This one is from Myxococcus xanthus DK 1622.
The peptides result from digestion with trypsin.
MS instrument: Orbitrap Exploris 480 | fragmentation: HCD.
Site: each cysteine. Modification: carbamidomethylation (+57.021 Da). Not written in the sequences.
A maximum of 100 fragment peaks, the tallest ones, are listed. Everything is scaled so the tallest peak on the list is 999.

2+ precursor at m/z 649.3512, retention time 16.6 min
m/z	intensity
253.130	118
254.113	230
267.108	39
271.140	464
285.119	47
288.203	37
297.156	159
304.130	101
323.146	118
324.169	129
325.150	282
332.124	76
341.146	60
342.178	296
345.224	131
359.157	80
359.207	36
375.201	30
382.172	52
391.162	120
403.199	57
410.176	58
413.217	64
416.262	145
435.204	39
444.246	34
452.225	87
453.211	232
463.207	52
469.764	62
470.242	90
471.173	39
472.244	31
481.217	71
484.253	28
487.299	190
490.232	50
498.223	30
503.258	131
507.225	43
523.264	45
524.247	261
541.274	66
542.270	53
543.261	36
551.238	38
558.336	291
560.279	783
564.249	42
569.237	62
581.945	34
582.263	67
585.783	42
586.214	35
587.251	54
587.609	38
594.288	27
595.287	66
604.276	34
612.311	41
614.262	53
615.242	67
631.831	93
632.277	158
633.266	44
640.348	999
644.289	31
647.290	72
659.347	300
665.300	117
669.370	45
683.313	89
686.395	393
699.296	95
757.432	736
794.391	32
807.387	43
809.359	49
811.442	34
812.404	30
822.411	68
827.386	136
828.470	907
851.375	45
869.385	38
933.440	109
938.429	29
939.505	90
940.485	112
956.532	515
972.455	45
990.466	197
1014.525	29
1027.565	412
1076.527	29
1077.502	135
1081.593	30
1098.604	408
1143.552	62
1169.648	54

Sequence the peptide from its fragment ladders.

The precursor ion (m/z 649.3512, charge 2+) has a neutral mass of 1296.688 Da.

y series, C-terminal end first, starting from the mass of water plus a proton (19.018):
y2 288.203: +269.185 = a gap that may be L/I + R (this step gives no order)
y3 345.224: +57.021 = G
y4 416.262: +71.038 = A
y5 487.299: +71.037 = A
y6 558.336: +71.037 = A
y7 686.395: +128.059 = Q
y8 757.432: +71.037 = A
y9 828.470: +71.038 = A
y10 956.532: +128.062 = Q
y11 1027.565: +71.033 = A
y12 1098.604: +71.039 = A
y13 1169.648: +71.044 = A
Remaining mass between the last y ion and MH+: 128.05 = Q

The b-ion series, read from the N-terminus, with a start of 1.007 (one proton):
b? 271.140: +270.133 = a gap that may be N + R (this step gives no order)
b? 342.178: +71.038 = A
b? 541.274: +199.096 = a gap that may be A + Q (this step gives no order)
b? 612.311: +71.037 = A

That gives QAAAQAAQAAAG<269.185>; these steps do not settle the rest.

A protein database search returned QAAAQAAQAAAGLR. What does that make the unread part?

LR weighs 269.185, for the gap of 269.185.
Total: 1296.690 Da calculated, 1296.688 Da from the precursor.

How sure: 99%
Peak identities: b3-H2O = 253.130, b3-NH3 = 254.113, b3 = 271.140, y2 = 288.203, b4-H2O = 324.169, b4-NH3 = 325.150, b4 = 342.178, y3 = 345.224, y4 = 416.262, b5-H2O = 452.225, b5-NH3 = 453.211, y5 = 487.299, b6-H2O = 523.264, b6-NH3 = 524.247, b6 = 541.274, y6 = 558.336, b7-NH3 = 595.287, b7 = 612.311, p-H2O^2 = 640.348, y7-NH3 = 669.370, y7 = 686.395, y8 = 757.432, y9-NH3 = 811.442, y9 = 828.470, y10-NH3 = 939.505, y10 = 956.532, y11 = 1027.565, y12 = 1098.604, y13 = 1169.648